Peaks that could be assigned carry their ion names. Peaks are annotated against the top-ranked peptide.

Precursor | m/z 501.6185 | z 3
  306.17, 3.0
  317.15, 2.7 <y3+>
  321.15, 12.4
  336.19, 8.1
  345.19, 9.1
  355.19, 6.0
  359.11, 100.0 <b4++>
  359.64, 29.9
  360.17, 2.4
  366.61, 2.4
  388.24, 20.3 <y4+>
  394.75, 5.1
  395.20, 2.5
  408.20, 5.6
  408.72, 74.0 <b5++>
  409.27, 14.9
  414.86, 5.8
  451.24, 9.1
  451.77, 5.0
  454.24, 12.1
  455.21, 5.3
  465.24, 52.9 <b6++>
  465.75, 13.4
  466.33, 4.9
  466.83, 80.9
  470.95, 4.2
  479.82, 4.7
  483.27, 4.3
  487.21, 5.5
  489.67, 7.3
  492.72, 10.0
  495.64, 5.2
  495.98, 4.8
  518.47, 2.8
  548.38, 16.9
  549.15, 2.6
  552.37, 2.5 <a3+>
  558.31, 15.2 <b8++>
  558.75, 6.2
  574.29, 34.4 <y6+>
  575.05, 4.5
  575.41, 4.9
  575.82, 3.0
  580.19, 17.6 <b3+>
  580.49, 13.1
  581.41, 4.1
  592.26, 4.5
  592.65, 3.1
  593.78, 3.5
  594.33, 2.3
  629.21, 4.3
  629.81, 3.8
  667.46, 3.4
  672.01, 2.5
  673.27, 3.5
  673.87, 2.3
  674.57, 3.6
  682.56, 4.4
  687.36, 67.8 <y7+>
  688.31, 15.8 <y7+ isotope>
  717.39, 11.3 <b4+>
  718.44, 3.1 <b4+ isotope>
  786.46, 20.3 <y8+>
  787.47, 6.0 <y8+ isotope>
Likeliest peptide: (+304.21)-FGAHVLADAAAR (prob. 99%)
Molecular formula: C61[13C]7H108N18[15N]2O18 | Matched intensity: 54% | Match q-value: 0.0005 | Organism: Streptomyces formicae | Order not fixed by the main ion series: F1-A3, A7-D8, A10-R12

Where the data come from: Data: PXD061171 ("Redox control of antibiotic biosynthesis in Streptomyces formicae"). The sample under study is from Streptomyces formicae. Conditions of this sample: material: whole-cell biomass; medium: SFM agar; time: 5 days growth. The enzyme used for digestion was trypsin. Fragment spectra were generated by CID and measured on Orbitrap Eclipse. The fragment scans are low resolution (about ±0.5 m/z).